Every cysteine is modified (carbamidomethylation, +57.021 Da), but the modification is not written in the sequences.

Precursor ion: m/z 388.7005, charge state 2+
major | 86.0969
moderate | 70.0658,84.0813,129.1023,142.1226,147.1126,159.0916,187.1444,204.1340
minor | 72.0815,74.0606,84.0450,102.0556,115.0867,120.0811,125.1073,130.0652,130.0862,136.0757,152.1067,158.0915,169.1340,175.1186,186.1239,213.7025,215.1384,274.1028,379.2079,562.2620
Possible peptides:
1) LTGDWGK (confidence 80%)
2) ITGDWGK (confidence 10%)
Leucine and isoleucine cannot be told apart here.
Annotated peaks, assuming the first:
74.0606 immonium T
84.0813 immonium K-NH3
86.0969 immonium L/I
129.1023 y1-H2O
130.0862 y1-NH3
147.1126 y1
159.0916 immonium W
186.1239 y2-H2O
187.1444 a2
204.1340 y2
215.1384 b2
274.1028 internal TGD
562.2620 y5

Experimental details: This one is from Microbacterium sp. LEw-1055. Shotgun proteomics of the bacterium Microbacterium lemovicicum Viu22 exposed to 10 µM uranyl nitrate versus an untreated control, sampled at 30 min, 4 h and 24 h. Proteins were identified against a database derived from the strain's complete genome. enzyme=trypsin. Note that the instrument was Q Exactive HF.